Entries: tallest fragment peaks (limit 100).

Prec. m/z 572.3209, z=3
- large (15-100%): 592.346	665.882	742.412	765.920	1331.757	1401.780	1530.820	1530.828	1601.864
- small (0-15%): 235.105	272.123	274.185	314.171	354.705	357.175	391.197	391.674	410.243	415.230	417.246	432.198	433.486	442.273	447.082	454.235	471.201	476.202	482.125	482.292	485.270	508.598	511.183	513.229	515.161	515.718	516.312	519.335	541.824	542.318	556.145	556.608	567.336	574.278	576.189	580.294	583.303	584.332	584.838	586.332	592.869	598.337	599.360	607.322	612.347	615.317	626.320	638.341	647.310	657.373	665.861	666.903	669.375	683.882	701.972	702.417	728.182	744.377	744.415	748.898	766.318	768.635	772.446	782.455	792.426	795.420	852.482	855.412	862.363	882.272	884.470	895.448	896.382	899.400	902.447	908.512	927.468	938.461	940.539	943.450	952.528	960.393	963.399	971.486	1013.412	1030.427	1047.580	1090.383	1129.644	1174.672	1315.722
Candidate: LAEAFTIARPEIVER (98%)
Modifications: none
Monoisotopic mass: 1713.9414 Da
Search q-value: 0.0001
Protein: Dual-specificity RNA methyltransferase RlmN (rlmN, B8GXM4)
Precursor neutral mass: 1713.941 Da
Ion assignments: y4 (516.312), y6 (742.412), y8²⁺ (485.270), y9²⁺ (541.824), y10²⁺ (592.346), y11²⁺ (665.882), y12 (1401.780), y13 (1530.828), y13²⁺ (765.920), y14 (1601.864), b3 (314.171), y8-NH3 (952.528), y11-NH3²⁺ (657.373), y14-H2O²⁺ (792.426), b6-H2O (615.317), int(AEA) (272.123)

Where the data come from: The sample derives from Caulobacter vibrioides NA1000. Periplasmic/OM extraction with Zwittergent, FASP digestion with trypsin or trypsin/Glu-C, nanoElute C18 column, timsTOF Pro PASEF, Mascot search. Experimental condition: strain: NA1000; medium: PYE. enzyme=trypsin. What were the spectra measured on? timsTOF Pro.